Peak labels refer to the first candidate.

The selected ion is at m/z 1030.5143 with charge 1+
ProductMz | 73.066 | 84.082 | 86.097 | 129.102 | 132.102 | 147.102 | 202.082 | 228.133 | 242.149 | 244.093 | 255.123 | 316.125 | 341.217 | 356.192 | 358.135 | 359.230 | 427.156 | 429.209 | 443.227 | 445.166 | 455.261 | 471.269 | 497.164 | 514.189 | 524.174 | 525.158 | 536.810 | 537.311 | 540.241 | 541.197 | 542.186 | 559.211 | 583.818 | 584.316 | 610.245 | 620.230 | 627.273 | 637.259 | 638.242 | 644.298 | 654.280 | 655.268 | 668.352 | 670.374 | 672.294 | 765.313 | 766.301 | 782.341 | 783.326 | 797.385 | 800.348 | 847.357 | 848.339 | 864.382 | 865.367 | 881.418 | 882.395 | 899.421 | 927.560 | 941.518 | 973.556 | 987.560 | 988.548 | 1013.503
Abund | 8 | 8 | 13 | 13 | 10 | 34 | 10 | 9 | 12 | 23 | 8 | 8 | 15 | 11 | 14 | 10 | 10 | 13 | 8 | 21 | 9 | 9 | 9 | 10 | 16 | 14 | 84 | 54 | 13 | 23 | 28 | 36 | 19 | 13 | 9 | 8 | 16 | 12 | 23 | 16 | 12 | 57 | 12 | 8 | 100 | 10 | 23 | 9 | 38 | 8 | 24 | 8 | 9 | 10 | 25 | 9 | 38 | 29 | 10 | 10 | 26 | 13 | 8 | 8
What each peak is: imm L/I at 86.097 | y1 at 132.102 | int NS at 202.082 | int NI at 228.133 | int IQ at 242.149 | b2 at 244.093 | int NSN at 316.125 | y3-H2O at 341.217 | int NIQ at 356.192 | b3 at 358.135 | y3 at 359.230 | b4-H2O at 427.156 | int NSNI at 429.209 | int SNIQ at 443.227 | b4 at 445.166 | int NIQV at 455.261 | b5-H2O at 541.197 | b5-NH3 at 542.186 | b5 at 559.211 | a6 at 644.298 | b6-H2O at 654.280 | b6-NH3 at 655.268 | b6 at 672.294 | b7-H2O at 782.341 | b7-NH3 at 783.326 | b7 at 800.348 | b8-H2O at 881.418 | b8-NH3 at 882.395 | b8 at 899.421 | precursor-NH3 at 1013.503
Candidates:
1) NENSNIQVL | 99%
PTMs: none; Formula: C42H71N13O17; Mass error: -2.0 ppm; Intensity explained: 53%; Organism: Homo sapiens; Order not fixed by the main ion series: N1-E2

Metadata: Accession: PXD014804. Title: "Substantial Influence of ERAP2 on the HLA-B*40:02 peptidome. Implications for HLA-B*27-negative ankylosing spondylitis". Source organism: Homo sapiens. HLA class I peptides immunopurified from 1x10^9 cells with W6/32 antibody, eluted with 1% TFA, 5 kDa filtered; Reprosil C18-Aqua capillary column, 180 min 7-40% acetonitrile gradient, Q Exactive Plus data-dependent MS/MS. Sample details: strain: HMy2.C1R transfected with HLA-B*40:02; material: B lymphoblastoid cells; extract: HLA class I-bound peptides (W6/32 immunoaffinity, acid elution). The spectra come from peptides that were not subjected to protease digestion. For these spectra the fragmentation method was HCD.